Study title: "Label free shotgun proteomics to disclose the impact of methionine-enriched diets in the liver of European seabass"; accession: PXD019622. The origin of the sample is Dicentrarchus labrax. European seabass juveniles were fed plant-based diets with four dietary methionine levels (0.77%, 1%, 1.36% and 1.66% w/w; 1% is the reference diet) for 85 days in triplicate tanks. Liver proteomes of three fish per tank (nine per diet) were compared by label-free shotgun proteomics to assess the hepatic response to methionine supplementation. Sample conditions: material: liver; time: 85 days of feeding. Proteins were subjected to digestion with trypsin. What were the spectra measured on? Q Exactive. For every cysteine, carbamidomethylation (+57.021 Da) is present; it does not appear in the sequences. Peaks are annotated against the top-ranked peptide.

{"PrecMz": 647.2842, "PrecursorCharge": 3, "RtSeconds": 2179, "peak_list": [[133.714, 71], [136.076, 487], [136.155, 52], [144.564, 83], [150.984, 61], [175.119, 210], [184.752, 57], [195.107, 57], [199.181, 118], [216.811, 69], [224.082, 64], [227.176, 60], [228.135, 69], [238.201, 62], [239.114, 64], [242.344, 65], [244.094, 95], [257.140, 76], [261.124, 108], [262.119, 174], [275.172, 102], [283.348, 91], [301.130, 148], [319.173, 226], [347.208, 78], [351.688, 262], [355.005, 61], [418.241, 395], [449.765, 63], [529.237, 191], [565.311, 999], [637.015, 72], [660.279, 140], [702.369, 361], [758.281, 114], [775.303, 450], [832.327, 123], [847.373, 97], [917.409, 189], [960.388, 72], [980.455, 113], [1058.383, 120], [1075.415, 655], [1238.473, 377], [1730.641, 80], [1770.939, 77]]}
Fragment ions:
136.076	imm Y
175.119	y1
244.094	internal EN
301.130	internal YH
319.173	y3
351.688	y6++
418.241	y4
529.237	b4
565.311	y5
660.279	b5
702.369	y6
758.281	b6-NH3
775.303	b6
832.327	b7
960.388	b8
980.455	y8
1058.383	b9-NH3
1075.415	b9
1238.473	b10
Match: RENEMDGQDYHFVGSR - 0.99
Calculated monoisotopic mass: 1938.8279 Da
Cleavages seen: 11 of 15
Stretches of unproven order: R1-E4, G14-S15